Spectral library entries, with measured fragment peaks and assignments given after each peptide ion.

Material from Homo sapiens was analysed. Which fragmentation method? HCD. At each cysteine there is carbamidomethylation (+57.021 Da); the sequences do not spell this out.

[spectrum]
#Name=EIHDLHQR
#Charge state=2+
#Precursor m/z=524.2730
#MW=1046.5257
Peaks
110.072   47% <imm(H)>
110.885   2%
129.103   39%
162.246   3%
166.063   4%
169.053   4%
175.120   20% <y1>
175.153   3%
183.150   6%
201.125   9% <int DL-CO>
215.141   5% <a2>
217.083   5%
220.623   18%
223.157   4% <int IH-CO>
225.045   4%
229.119   6% <int DL>
245.078   9%
251.151   8% <int IH>
253.095   24% <int HD>
259.094   5%
269.142   6%
274.410   3%
277.167   28% <y4++>
286.151   3% <y2-NH3>
288.543   3%
299.063   4%
301.061   20%
303.179   26% <y2>
306.840   3%
334.680   5% <y5++>
357.215   5%
366.182   5% <int IHD>
380.194   4% <b3>
386.862   6%
397.141   4%
403.210   100% <y6++>
409.159   4%
440.242   38% <y3>
459.754   28% <y7++>
477.213   6% <b4-H2O>
495.835   9%
502.814   4%
515.268   24% <precursor-H2O++>
527.286   7%
528.281   4%
553.323   40% <y4>
570.782   5%
579.789   8%
588.792   23%
646.312   15%
660.325   18%
668.352   66% <y5>
681.829   5%
689.828   17%
740.354   7%
789.368   5%
805.411   31% <y6>
887.339   4%
P(correct): 0.99

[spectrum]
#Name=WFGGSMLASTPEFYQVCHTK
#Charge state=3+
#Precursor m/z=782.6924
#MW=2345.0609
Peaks
104.053   5% <imm(M)>
120.081   86% <imm(F)>
129.102   5% <y1-H2O>
130.065   19%
132.081   12%
136.076   20% <imm(Y)>
147.113   7% <y1>
159.092   88% <imm(W)>
170.060   15%
171.077   4%
175.119   11%
177.102   6% <int FG-CO>
183.149   43%
185.092   5%
187.087   5%
199.108   11% <int TP>
202.082   5% <int GGS>
205.097   13% <int FG>
211.144   23%
213.087   7%
227.103   24% <int PE>
232.112   5%
234.128   36%
239.114   4% <int HT>
242.114   6%
244.112   8%
245.132   4% <int ML>
248.139   5%
248.161   10% <y2>
257.124   8%
261.139   17%
268.166   10%
270.109   5%
289.134   68%
306.160   100% <a2>
315.112   5%
317.128   14%
320.124   38%
326.171   6%
333.123   8% <int GGSM>
334.155   23% <b2>
337.137   8%
346.155   7%
355.198   6%
374.170   9% <int PEF>
383.193   7%
385.219   14% <y3>
388.187   7%
391.177   5% <b3>
403.234   6%
417.177   12%
418.212   8%
428.196   5%
431.229   6%
443.286   5%
444.293   5%
446.207   9%
489.248   6%
499.234   7%
502.266   7%
517.245   9%
518.202   5%
530.261   14%
545.250   30% <y4>
571.301   9%
587.283   9%
644.319   26% <y5>
649.241   4%
654.805   9% <y10++>
655.307   10% <y10++ M+1>
666.266   5% <b6>
675.299   5%
677.382   7%
687.316   4%
705.326   5% <y11++>
729.437   6%
734.891   9%
750.346   9%
755.351   6% <y6-NH3>
762.329   4%
762.397   6%
772.378   23% <y6>
779.354   5% <b7>
799.414   16%
833.365   6%
880.945   14%
909.457   43%
935.443   25% <y7>
965.996   9%
1003.434   5%
1014.525   13%
1021.447   5%
1082.509   22% <y8>
1124.570   7%
1211.549   5% <y9>
1308.604   49% <y10>
1409.656   5% <y11>
1496.685   8% <y12>
1567.718   4% <y13>
1568.724   5% <y13 M+1>
P(correct): 0.99

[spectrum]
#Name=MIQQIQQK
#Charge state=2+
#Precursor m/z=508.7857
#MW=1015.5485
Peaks
129.067   2%
129.103   5% <y1-H2O>
130.088   4% <y1-NH3>
143.119   1%
146.093   2%
147.114   6% <y1>
169.135   3%
172.117   24%
217.138   100% <a2>
225.125   2%
239.116   4%
240.099   7%
240.136   2%
242.152   9% <int IQ>
245.133   15% <b2>
257.126   11% <int QQ>
257.161   4% <y2-H2O>
258.147   9% <y2-NH3>
275.173   8% <y2>
325.189   5%
330.954   8%
332.970   3%
346.932   10%
352.201   3%
353.183   8%
364.942   7%
368.196   3%
369.175   2%
370.211   8% <int IQQ>
370.691   8%
373.193   6% <b3>
377.716   21%
385.222   12% <y3-H2O>
385.691   2%
386.205   15% <y3-NH3>
386.722   3% <y6++>
398.168   1%
403.233   11% <y3>
430.934   5%
431.239   2%
436.738   1%
443.265   3% <y7++>
448.255   1%
448.946   17%
464.961   2%
466.958   2%
480.260   5%
481.248   3%
498.270   4% <int QQIQ>
501.253   4% <b4>
515.294   1%
516.318   17% <y4>
516.389   1%
546.266   1%
608.321   2%
609.309   3%
626.360   4%
627.352   12% <y5-NH3>
643.321   9%
644.382   18% <y5>
737.399   3%
738.383   4%
739.397   2%
740.375   4%
754.426   12%
755.411   41% <y6-NH3>
770.366   3%
771.379   2%
772.436   47% <y6>
885.520   10% <y7>
983.868   1%
P(correct): 0.99

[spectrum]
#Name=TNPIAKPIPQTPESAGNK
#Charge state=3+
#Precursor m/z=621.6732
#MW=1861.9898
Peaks
181.059   3%
183.149   26% <int PI-CO>
185.090   2%
188.102   3% <a2>
198.087   2% <b2-H2O>
199.071   4% <b2-NH3>
199.107   3% <int TP>
199.178   2%
200.139   15% <int AK>
201.123   3%
211.144   18% <int PI>
216.082   2%
216.098   33% <b2>
226.118   11% <int PQ>
227.102   5% <int PE>
227.174   3%
240.096   4%
248.159   8%
266.079   8%
272.069   8%
280.095   5%
282.182   17% <int PIA>
292.128   3%
293.111   3%
301.096   4%
307.030   3%
310.139   8%
313.148   4% <b3>
313.184   3% <b6++>
314.132   3% <int PES>
318.174   3% <y3>
319.105   3%
327.165   4% <int PQT>
339.237   3% <int KPI>
351.675   28% <y7++>
361.242   2%
362.142   2%
367.231   3%
372.132   8%
390.137   2%
393.189   3% <y8-H2O++>
393.249   4%
409.267   7%
410.276   18% <int PIAK>
415.160   2%
420.185   5%
421.171   3%
423.264   11%
436.732   3%
438.196   3%
441.243   3%
446.217   2%
455.173   3%
473.177   2%
473.790   8%
476.242   12% <y5>
491.191   9%
505.747   4% <y10-H2O++>
506.248   8% <y10-NH3++>
514.753   32% <y10++>
516.246   3%
521.780   100%
522.748   10%
523.351   3%
543.965   12%
544.302   16%
549.972   27% <y16+++>
565.291   11%
572.309   4%
572.817   4% <b11-NH3++>
579.288   23%
596.118   3%
604.277   11%
605.268   43%
613.226   3%
683.861   13% <y13++>
684.353   4%
702.340   73% <y7>
719.389   26% <y14++>
736.432   3%
758.427   3%
775.926   13% <y15++>
803.389   22% <y8>
815.450   4% <y16-H2O++>
815.938   3% <y16-NH3++>
816.453   13%
818.471   3% <b8-NH3>
824.455   99% <y16++>
845.529   3%
945.484   8%
946.556   4%
1010.482   3% <y10-H2O>
1011.459   4% <y10-NH3>
1028.501   37% <y10>
1042.535   11%
1043.561   3%
1045.500   3%
1062.428   3%
1106.531   4%
1238.635   44% <y12>
P(correct): 0.99

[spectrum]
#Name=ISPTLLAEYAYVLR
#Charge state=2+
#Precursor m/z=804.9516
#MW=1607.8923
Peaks
110.071   1%
120.081   4%
129.102   2%
136.076   1% <imm(Y)>
139.916   1%
147.996   1%
171.112   3% <int PT-CO>
173.128   4% <a2>
175.118   9% <y1>
176.544   1%
181.097   17% <int PT-H2O>
183.428   2%
187.143   2%
191.419   1%
197.126   2%
199.108   14% <int PT>
201.122   3% <b2>
223.154   1%
227.176   2% <int LL>
228.448   2%
265.283   2%
268.128   2% <int SPT-H2O>
286.139   2% <int SPT>
288.202   4% <y2>
294.180   17% <int PTL-H2O>
312.192   17% <int PTL>
313.022   2%
356.178   2%
381.211   11% <b4-H2O>
387.271   3% <y3>
387.722   2%
395.613   2%
397.280   3%
399.222   10% <b4>
425.273   12% <int PTLL>
478.299   3%
484.312   4% <a5>
494.295   7% <b5-H2O>
496.312   4% <int PTLLA>
512.307   13% <b5>
550.335   12% <y4>
621.367   14% <y5>
625.361   4%
647.367   2% <y11-H2O++>
704.894   23% <y12++>
708.811   3%
784.432   35% <y6>
913.477   52% <y7>
984.512   100% <y8>
1097.596   68% <y9>
1210.682   27% <y10>
1311.725   13% <y11>
1321.718   4%
1408.774   12% <y12>
1410.769   3%
P(correct): 0.99